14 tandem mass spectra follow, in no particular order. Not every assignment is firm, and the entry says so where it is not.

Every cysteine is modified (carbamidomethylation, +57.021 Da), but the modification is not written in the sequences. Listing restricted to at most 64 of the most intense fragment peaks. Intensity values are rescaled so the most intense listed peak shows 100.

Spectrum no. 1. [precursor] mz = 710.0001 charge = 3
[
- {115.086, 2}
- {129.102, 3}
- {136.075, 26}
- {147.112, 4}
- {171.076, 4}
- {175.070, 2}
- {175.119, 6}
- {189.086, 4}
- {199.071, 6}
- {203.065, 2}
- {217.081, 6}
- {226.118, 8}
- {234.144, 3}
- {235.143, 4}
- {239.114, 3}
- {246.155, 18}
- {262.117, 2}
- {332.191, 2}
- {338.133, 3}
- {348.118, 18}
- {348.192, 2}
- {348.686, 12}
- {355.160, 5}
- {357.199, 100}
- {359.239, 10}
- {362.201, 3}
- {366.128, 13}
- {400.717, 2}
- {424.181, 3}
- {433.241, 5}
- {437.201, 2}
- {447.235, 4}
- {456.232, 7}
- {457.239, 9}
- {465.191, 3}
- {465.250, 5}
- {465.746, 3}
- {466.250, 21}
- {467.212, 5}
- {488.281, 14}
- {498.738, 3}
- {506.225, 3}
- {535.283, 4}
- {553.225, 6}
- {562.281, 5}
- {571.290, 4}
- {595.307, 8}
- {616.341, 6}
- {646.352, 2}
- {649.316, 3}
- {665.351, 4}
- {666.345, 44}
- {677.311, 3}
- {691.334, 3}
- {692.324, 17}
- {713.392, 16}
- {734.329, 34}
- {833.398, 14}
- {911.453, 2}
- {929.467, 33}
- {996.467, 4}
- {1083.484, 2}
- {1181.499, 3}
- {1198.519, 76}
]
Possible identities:
- (+42.01)-GVMVGMGQKDSYVGDEAQSK | 90%
Fragment annotation: 147.112 [y1] | 234.144 [y2] | 362.201 [y3] | 433.241 [y4] | 562.281 [y5] | 677.311 [y6] | 734.329 [y7] | 833.398 [y8] | 996.467 [y9] | 498.738 [y9 2+] | 1083.484 [y10] | 1198.519 [y11] | 129.102 [y1-H2O] | 1181.499 [y11-NH3] | 348.118 [internal DSY-H2O] | 366.128 [internal DSY] | 136.075 [imm Y]

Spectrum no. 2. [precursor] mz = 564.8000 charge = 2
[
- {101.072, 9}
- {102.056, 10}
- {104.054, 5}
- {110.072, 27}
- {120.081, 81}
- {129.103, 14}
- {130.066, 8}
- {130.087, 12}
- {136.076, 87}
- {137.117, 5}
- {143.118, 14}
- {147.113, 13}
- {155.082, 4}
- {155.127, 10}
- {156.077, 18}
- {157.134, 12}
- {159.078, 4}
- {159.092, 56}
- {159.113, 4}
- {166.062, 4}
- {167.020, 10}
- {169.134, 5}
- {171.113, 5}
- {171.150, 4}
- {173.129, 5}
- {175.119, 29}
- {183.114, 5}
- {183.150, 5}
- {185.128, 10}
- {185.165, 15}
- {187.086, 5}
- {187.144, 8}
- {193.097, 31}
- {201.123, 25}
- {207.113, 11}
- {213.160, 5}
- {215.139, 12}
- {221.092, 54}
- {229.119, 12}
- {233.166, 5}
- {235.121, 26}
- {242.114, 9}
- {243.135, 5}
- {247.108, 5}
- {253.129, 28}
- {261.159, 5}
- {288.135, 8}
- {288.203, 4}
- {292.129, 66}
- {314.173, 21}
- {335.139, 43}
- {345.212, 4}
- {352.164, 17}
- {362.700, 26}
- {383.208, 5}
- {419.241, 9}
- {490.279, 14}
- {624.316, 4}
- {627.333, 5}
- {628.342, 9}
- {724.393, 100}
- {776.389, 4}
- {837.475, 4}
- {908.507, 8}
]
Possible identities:
- GYALPHAIMR | 99%
Fragment annotation: 175.119 [y1] | 419.241 [y3] | 490.279 [y4] | 627.333 [y5] | 314.173 [y5 2+] | 724.393 [y6] | 362.700 [y6 2+] | 837.475 [y7] | 908.507 [y8] | 221.092 [b2] | 292.129 [b3] | 193.097 [a2] | 157.134 [internal AL-CO] | 185.128 [internal AL] | 104.054 [imm M] | 110.072 [imm H] | 136.076 [imm Y]

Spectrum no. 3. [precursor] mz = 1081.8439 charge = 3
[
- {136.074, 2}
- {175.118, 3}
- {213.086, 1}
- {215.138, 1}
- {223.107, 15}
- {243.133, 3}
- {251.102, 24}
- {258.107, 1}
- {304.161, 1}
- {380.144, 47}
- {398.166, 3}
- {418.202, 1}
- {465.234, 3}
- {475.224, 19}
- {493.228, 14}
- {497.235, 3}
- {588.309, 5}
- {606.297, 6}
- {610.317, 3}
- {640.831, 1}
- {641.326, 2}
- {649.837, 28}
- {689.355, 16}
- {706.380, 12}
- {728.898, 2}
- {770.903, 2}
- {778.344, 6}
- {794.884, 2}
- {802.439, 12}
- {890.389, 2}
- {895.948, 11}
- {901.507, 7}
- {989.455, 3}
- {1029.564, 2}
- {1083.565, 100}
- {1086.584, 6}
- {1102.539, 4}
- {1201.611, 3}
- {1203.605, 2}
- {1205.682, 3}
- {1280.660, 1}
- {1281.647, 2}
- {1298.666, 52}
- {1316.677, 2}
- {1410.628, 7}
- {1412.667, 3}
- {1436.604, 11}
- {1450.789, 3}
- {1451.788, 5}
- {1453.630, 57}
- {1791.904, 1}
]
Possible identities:
- QEMAM(+15.99)AASSSSVEKSYELPDGQVITIGNER | 60%
- QEM(+15.99)AMAASSSSVEKSYELPDGQVITIGNER | 40%
These differ only in where the modification sits.
Fragment annotation for the leading candidate: 175.118 [y1] | 304.161 [y2] | 418.202 [y3] | 475.224 [y4] | 588.309 [y5] | 689.355 [y6] | 802.439 [y7] | 901.507 [y8] | 1029.564 [y9] | 1086.584 [y10] | 1201.611 [y11] | 1298.666 [y12] | 649.837 [y12 2+] | 706.380 [y13 2+] | 770.903 [y14 2+] | 895.948 [y16 2+] | 258.107 [b2] | 1453.630 [b14] | 1280.660 [y12-H2O] | 1281.647 [y12-NH3] | 640.831 [y12-H2O 2+] | 641.326 [y12-NH3 2+] | 1436.604 [b14-NH3] | 213.086 [internal PD] | 215.138 [internal IT] | 223.107 [internal SY-CO] | 243.133 [internal EL] | 251.102 [internal SY] | 380.144 [internal SYE] | 398.166 [internal PDGQ] | 493.228 [internal SYEL] | 497.235 [internal PDGQV] | 610.317 [internal PDGQVI] | 136.074 [imm Y]

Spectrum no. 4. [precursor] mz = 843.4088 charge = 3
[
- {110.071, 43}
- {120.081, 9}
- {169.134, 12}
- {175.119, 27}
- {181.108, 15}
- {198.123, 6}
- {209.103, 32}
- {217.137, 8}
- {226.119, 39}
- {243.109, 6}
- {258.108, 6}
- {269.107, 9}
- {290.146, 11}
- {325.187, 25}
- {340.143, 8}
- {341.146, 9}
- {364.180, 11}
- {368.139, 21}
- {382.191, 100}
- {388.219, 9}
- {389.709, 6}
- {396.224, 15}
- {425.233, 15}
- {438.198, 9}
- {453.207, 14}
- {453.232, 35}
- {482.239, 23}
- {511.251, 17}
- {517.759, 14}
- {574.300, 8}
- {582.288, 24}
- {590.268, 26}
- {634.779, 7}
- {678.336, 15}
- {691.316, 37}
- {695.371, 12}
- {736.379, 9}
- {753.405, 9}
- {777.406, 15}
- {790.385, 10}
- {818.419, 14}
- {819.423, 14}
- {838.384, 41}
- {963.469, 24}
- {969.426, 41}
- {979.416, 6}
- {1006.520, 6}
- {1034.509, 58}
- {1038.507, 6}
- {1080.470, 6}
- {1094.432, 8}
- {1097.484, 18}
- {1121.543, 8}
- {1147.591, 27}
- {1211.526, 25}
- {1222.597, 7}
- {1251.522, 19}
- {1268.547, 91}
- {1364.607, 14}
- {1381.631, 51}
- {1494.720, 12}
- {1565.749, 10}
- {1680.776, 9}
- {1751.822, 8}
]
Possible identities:
- LMHAPQVADAILGNQMFTHYDR | 99%
Fragment annotation: 175.119 [y1] | 290.146 [y2] | 453.207 [y3] | 590.268 [y4] | 691.316 [y5] | 838.384 [y6] | 969.426 [y7] | 1097.484 [y8] | 1211.526 [y9] | 1268.547 [y10] | 634.779 [y10 2+] | 1381.631 [y11] | 1494.720 [y12] | 1565.749 [y13] | 1680.776 [y14] | 1751.822 [y15] | 382.191 [b3] | 453.232 [b4] | 678.336 [b6] | 777.406 [b7] | 963.469 [b9] | 482.239 [b9 2+] | 1034.509 [b10] | 517.759 [b10 2+] | 1147.591 [b11] | 574.300 [b11 2+] | 1038.507 [b19 2+] | 1251.522 [y10-NH3] | 1364.607 [y11-NH3] | 364.180 [b3-H2O] | 217.137 [a2] | 425.233 [a4] | 1006.520 [a10] | 181.108 [internal HA-CO] | 198.123 [internal PQ-CO] | 209.103 [internal HA] | 226.119 [internal PQ] | 243.109 [internal NQ] | 258.108 [internal ADA] | 269.107 [internal MH] | 325.187 [internal PQV] | 340.143 [internal MHA] | 396.224 [internal APQV] | 511.251 [internal PQVAD] | 582.288 [internal PQVADA] | 110.071 [imm H] | 120.081 [imm F]

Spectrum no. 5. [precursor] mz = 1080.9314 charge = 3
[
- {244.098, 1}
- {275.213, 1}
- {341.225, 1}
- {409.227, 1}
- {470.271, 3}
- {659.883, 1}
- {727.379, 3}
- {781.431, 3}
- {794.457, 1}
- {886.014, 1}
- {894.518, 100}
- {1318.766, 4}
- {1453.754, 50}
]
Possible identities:
- (+43.01)-TKDAGTIAGLNVLRIINEPTAAAIAYGLDKK | 60%
Fragment annotation: 659.883 [y13 2+]

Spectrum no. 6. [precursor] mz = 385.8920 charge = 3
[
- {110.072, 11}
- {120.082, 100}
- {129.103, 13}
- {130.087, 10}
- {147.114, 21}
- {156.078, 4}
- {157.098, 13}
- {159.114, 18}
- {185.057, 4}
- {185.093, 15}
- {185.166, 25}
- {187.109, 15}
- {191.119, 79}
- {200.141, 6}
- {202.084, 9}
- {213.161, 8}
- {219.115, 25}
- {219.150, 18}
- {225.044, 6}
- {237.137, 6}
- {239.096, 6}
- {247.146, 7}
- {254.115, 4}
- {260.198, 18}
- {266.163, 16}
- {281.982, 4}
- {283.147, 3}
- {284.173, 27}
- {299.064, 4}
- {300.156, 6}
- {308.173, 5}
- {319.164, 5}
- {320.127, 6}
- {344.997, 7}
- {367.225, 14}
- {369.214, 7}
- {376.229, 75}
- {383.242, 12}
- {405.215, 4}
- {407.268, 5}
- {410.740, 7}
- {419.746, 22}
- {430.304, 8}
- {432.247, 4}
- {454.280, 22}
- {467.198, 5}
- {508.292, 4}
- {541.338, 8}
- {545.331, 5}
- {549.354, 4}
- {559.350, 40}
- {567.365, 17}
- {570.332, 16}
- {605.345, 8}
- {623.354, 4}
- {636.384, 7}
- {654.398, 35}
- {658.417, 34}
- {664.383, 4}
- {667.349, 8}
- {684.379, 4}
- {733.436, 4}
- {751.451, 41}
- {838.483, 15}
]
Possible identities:
- AFVSPSLAVHK | 99%
Fragment annotation: 147.114 [y1] | 284.173 [y2] | 383.242 [y3] | 454.280 [y4] | 567.365 [y5] | 654.398 [y6] | 751.451 [y7] | 376.229 [y7 2+] | 838.483 [y8] | 419.746 [y8 2+] | 219.115 [b2] | 405.215 [b4] | 129.103 [y1-H2O] | 130.087 [y1-NH3] | 266.163 [y2-H2O] | 636.384 [y6-H2O] | 733.436 [y7-H2O] | 367.225 [y7-H2O 2+] | 410.740 [y8-H2O 2+] | 684.379 [b7-H2O] | 191.119 [a2] | 157.098 [internal SP-CO] | 159.114 [internal VS-CO] | 185.093 [internal SP] | 187.109 [internal VS] | 219.150 [internal FV-CO] | 237.137 [internal VH] | 247.146 [internal FV] | 308.173 [internal AVH] | 369.214 [internal PSLA] | 605.345 [internal PSLAVH] | 110.072 [imm H] | 120.082 [imm F]

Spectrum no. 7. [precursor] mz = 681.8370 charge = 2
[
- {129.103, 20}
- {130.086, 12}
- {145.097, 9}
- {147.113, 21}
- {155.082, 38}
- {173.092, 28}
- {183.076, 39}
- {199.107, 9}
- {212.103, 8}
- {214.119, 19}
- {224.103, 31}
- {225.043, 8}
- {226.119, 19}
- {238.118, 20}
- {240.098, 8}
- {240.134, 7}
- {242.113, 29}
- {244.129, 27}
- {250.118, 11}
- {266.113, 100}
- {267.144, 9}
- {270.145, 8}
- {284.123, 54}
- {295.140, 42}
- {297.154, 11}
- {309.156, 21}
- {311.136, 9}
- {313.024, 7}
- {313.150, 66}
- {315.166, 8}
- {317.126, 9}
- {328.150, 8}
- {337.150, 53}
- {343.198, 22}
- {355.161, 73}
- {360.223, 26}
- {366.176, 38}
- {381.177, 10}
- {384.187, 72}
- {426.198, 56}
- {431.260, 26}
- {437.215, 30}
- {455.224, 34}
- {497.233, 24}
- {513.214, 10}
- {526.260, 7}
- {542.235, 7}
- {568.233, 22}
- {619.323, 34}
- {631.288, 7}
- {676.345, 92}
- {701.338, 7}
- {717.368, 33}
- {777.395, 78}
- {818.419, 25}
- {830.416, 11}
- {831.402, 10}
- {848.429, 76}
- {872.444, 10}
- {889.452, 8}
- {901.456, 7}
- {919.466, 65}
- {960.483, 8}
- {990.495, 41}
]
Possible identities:
- (+42.01)-SATAAAATGGMANVK | 99%
Fragment annotation: 147.113 [y1] | 360.223 [y3] | 431.260 [y4] | 619.323 [y6] | 676.345 [y7] | 777.395 [y8] | 848.429 [y9] | 919.466 [y10] | 990.495 [y11] | 129.103 [y1-H2O] | 130.086 [y1-NH3] | 343.198 [y3-NH3] | 830.416 [y9-H2O] | 831.402 [y9-NH3] | 901.456 [y10-H2O] | 183.076 [b2-H2O] | 284.123 [b3-H2O] | 355.161 [b4-H2O] | 426.198 [b5-H2O] | 497.233 [b6-H2O] | 173.092 [a2] | 214.119 [internal NV] | 226.119 [internal ATA-H2O] | 244.129 [internal ATA] | 315.166 [internal ATAA] | 317.126 [internal MAN]

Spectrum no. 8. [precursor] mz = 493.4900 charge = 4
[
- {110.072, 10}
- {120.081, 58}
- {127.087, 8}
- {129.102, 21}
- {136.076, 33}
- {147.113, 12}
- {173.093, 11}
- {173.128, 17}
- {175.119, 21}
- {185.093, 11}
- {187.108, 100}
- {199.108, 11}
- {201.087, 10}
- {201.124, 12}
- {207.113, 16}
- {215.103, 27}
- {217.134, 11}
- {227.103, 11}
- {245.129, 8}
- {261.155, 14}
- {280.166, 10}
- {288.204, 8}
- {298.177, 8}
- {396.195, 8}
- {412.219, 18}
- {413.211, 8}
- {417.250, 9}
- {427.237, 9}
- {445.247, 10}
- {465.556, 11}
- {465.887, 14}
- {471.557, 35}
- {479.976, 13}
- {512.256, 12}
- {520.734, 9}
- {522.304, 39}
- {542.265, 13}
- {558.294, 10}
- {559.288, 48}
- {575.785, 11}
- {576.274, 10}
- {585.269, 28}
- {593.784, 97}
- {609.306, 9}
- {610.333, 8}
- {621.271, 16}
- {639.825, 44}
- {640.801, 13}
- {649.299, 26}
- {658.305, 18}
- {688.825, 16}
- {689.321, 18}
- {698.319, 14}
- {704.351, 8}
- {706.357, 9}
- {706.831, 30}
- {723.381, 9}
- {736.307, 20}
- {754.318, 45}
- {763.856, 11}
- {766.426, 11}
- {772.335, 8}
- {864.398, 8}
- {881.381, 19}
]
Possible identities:
- FPSLNPEYEREPNHNK | 99%
Fragment annotation: 147.113 [y1] | 261.155 [y2] | 512.256 [y4] | 609.306 [y5] | 593.784 [y9 2+] | 396.195 [y9 3+] | 658.305 [y10 2+] | 706.831 [y11 2+] | 471.557 [y11 3+] | 763.856 [y12 2+] | 576.274 [y14 3+] | 245.129 [b2] | 445.247 [b4] | 559.288 [b5] | 129.102 [y1-H2O] | 585.269 [y9-NH3 2+] | 649.299 [y10-H2O 2+] | 698.319 [y11-NH3 2+] | 427.237 [b4-H2O] | 542.265 [b5-NH3] | 217.134 [a2] | 417.250 [a4] | 173.128 [internal SL-CO] | 185.093 [internal PS] | 199.108 [internal PE-CO] | 201.124 [internal SL] | 227.103 [internal PE] | 280.166 [internal PSL-H2O] | 298.177 [internal PSL] | 412.219 [internal PSLN] | 110.072 [imm H] | 120.081 [imm F] | 136.076 [imm Y]

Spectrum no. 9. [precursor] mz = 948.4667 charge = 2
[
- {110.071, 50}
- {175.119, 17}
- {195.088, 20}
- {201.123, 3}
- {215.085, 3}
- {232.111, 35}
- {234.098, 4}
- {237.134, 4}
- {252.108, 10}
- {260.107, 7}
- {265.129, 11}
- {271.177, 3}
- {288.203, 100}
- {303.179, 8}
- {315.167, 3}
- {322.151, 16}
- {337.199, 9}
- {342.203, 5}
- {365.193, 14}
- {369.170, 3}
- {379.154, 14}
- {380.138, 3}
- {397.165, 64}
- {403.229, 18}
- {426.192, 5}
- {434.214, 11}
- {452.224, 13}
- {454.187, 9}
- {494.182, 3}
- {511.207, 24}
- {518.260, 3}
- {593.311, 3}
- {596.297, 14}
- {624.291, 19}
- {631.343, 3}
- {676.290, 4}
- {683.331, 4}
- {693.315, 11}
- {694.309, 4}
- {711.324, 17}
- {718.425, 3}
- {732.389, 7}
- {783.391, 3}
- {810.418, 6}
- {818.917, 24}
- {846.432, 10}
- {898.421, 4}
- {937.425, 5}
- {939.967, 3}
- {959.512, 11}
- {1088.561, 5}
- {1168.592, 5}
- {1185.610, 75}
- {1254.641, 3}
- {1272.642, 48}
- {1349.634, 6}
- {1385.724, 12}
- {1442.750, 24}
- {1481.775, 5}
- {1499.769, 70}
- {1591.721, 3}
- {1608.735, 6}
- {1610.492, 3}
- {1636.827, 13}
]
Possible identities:
- CVHGGLSPEINTLDDIR | 99%
Fragment annotation: 175.119 [y1] | 288.203 [y2] | 403.229 [y3] | 518.260 [y4] | 631.343 [y5] | 732.389 [y6] | 846.432 [y7] | 959.512 [y8] | 1088.561 [y9] | 1185.610 [y10] | 593.311 [y10 2+] | 1272.642 [y11] | 1385.724 [y12] | 1442.750 [y13] | 1499.769 [y14] | 1636.827 [y15] | 818.917 [y15 2+] | 260.107 [b2] | 397.165 [b3] | 454.187 [b4] | 511.207 [b5] | 624.291 [b6] | 711.324 [b7] | 937.425 [b9] | 1608.735 [b15] | 271.177 [y2-NH3] | 1168.592 [y10-NH3] | 1254.641 [y11-H2O] | 379.154 [b3-H2O] | 693.315 [b7-H2O] | 232.111 [a2] | 369.170 [a3] | 426.192 [a4] | 596.297 [a6] | 683.331 [a7] | 195.088 [internal HG] | 201.123 [internal LS] | 237.134 [internal VH] | 252.108 [internal HGG] | 315.167 [internal GGLS] | 365.193 [internal HGGL] | 110.071 [imm H]

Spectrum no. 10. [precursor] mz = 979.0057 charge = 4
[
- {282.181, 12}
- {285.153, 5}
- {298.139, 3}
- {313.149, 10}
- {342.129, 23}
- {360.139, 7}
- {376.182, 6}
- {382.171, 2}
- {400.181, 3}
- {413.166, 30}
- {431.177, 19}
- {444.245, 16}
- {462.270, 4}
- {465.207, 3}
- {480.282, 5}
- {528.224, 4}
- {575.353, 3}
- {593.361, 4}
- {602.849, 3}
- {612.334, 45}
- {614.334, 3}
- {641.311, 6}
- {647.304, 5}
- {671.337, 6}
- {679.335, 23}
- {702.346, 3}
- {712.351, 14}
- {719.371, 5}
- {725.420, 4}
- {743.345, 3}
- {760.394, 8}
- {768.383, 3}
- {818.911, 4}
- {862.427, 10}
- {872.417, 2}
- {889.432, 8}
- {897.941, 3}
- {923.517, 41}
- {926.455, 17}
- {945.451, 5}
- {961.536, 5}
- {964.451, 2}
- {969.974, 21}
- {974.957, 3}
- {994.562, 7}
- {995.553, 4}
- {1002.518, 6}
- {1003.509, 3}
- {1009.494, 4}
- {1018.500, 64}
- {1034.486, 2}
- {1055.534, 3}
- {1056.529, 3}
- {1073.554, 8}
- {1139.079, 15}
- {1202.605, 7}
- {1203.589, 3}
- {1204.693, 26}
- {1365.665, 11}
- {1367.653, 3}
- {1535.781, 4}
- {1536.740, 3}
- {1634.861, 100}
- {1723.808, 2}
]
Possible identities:
- (+43.01)-TVEVDLFTSKGLFRAAVPSGASTGIYEALELRDNDK | 90%
Fragment annotation: 376.182 [y3] | 647.304 [y5] | 760.394 [y6] | 889.432 [y7] | 1002.518 [y8] | 1073.554 [y9] | 1202.605 [y10] | 1365.665 [y11] | 1535.781 [y13] | 768.383 [y13 2+] | 818.911 [y14 2+] | 862.427 [y15 2+] | 897.941 [y16 2+] | 926.455 [y17 2+] | 969.974 [y18 2+] | 1018.500 [y19 2+] | 679.335 [y19 3+] | 712.351 [y20 3+] | 1139.079 [b22 2+] | 872.417 [y7-NH3] | 1055.534 [y9-H2O] | 1056.529 [y9-NH3] | 1009.494 [y19-H2O 2+] | 1203.589 [b11-NH3] | 313.149 [internal PSGA] | 400.181 [internal PSGAS]

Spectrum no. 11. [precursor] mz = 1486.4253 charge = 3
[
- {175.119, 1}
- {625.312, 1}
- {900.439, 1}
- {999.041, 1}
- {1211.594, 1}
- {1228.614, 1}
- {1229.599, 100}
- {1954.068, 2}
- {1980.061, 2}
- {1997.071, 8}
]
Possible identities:
- (+42.01)-AVCDIPPRGLKMAATFIGNSTAIQELFKRISEQFTAMFR | 60%
Fragment annotation: 175.119 [y1] | 625.312 [y5] | 900.439 [y7] | 1229.599 [y10] | 1211.594 [y10-H2O]

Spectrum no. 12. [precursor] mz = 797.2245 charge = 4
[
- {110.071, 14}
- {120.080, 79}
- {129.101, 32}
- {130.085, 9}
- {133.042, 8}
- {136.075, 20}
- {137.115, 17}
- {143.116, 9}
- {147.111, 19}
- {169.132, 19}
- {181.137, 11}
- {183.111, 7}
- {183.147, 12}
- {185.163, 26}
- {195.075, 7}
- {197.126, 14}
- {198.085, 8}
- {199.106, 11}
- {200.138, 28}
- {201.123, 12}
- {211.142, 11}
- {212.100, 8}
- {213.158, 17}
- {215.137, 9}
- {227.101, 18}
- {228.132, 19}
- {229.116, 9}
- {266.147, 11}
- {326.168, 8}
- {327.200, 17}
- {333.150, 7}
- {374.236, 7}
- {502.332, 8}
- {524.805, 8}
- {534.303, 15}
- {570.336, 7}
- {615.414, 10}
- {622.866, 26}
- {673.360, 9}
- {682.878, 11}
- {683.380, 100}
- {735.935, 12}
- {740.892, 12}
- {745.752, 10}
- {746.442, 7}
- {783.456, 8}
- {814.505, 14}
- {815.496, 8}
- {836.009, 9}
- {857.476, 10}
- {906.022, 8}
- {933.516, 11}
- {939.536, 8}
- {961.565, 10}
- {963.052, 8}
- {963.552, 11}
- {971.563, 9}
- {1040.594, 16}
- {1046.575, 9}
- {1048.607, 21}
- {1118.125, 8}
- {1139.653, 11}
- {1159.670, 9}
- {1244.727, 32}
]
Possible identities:
- LVNLQHLDLLNNKLVTLPVSFAQLKNLK | 90%
Fragment annotation: 147.111 [y1] | 374.236 [y3] | 502.332 [y4] | 615.414 [y5] | 814.505 [y7] | 961.565 [y8] | 1048.607 [y9] | 524.805 [y9 2+] | 1244.727 [y11] | 622.866 [y11 2+] | 836.009 [y15 2+] | 213.158 [b2] | 327.200 [b3] | 933.516 [b8] | 1159.670 [b10] | 971.563 [b17 2+] | 129.101 [y1-H2O] | 130.085 [y1-NH3] | 906.022 [b16-H2O 2+] | 963.052 [b17-NH3 2+] | 185.163 [a2] | 110.071 [imm H] | 120.080 [imm F] | 963.552 [b17-NH3 2+ isotope]

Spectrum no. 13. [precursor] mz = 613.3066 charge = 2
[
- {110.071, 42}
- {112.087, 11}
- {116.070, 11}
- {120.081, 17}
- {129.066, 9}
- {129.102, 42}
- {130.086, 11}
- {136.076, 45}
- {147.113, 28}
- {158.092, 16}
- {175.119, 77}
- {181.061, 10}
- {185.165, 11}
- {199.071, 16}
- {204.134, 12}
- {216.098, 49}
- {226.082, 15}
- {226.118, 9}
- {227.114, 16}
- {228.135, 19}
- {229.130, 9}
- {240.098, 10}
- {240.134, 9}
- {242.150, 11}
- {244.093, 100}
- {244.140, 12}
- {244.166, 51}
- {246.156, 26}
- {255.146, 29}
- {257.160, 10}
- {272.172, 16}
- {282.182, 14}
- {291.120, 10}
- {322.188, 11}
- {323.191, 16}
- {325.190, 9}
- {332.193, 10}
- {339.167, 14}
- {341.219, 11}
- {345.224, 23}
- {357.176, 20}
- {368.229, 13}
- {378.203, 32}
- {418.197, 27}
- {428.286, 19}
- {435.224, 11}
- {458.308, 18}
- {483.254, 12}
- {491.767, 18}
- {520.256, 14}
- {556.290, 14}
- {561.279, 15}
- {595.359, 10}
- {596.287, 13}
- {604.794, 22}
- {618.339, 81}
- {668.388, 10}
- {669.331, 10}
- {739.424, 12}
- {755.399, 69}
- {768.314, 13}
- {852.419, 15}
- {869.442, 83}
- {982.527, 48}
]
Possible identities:
- NELNHCIVAR | 99%
Fragment annotation: 175.119 [y1] | 246.156 [y2] | 345.224 [y3] | 458.308 [y4] | 618.339 [y5] | 755.399 [y6] | 378.203 [y6 2+] | 869.442 [y7] | 435.224 [y7 2+] | 982.527 [y8] | 491.767 [y8 2+] | 556.290 [y9 2+] | 244.093 [b2] | 357.176 [b3] | 768.314 [b6] | 158.092 [y1-NH3] | 229.130 [y2-NH3] | 852.419 [y7-NH3] | 483.254 [y8-NH3 2+] | 226.082 [b2-H2O] | 339.167 [b3-H2O] | 216.098 [a2] | 604.794 [parent-NH3 2+] | 228.135 [internal LN] | 110.071 [imm H] | 112.087 [imm R-NH3]

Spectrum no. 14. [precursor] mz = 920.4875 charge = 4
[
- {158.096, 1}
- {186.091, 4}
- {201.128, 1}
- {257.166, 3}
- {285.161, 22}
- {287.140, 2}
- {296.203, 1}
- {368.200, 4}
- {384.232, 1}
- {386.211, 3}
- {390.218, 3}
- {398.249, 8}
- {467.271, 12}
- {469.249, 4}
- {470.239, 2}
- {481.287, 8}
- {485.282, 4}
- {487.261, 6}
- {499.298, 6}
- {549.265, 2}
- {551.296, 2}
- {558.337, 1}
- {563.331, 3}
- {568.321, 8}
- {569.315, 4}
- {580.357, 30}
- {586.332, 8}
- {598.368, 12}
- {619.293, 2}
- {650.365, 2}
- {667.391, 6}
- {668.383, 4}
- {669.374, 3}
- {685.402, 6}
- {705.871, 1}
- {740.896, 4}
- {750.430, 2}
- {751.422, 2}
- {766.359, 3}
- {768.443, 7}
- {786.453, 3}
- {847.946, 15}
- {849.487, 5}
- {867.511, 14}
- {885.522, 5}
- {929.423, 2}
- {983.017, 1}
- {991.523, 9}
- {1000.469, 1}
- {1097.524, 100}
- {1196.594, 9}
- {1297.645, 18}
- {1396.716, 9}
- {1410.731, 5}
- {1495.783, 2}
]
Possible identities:
- (+43.01)-VLTKMKEIAEAYLGGKVHSAVITVPAYFNDSQR | 60%
Fragment annotation: 766.359 [y6] | 929.423 [y7] | 549.265 [y9 2+] | 485.282 [b8-NH3 2+]

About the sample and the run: The sample was obtained from Homo sapiens. The method of fragmentation was HCD.